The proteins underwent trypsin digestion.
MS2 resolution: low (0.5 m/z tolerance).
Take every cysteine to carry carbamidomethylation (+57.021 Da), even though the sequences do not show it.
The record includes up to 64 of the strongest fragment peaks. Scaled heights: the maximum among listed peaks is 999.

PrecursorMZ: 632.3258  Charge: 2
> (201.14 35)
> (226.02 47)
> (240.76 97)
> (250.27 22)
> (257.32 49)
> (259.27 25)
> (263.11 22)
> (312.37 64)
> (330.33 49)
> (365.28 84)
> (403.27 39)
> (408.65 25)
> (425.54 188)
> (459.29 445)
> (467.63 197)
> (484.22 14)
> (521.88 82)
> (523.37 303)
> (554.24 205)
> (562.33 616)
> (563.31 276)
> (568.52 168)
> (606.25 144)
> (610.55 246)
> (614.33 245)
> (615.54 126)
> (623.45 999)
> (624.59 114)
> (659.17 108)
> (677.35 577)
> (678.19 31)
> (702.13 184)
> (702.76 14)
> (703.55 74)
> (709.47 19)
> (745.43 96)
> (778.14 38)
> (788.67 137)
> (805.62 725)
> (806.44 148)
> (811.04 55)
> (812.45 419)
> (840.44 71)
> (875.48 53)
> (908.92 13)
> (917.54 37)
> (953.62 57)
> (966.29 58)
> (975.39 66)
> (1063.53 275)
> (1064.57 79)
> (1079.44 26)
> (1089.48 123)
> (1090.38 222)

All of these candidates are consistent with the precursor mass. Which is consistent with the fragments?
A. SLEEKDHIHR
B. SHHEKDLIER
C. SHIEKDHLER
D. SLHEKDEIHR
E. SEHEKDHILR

A, peptide SLEEKDHIHR. Match counts for b and y ions: 13 for A, 1 for B, 3 for C, 7 for D and 1 for E.

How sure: confident
Ion assignments: {"b2": 201.14, "y6^2": 403.27, "y3": 425.54, "b4": 459.29, "y8-18^2": 523.37, "y4": 562.33, "y4 13C": 563.31, "precursor-18^2": 623.45, "y5": 677.35, "y5 13C": 678.19, "b6": 702.13, "y6": 805.62, "y6 13C": 806.44, "y7-17": 917.54, "y8": 1063.53, "y8 13C": 1064.57, "b9": 1089.48}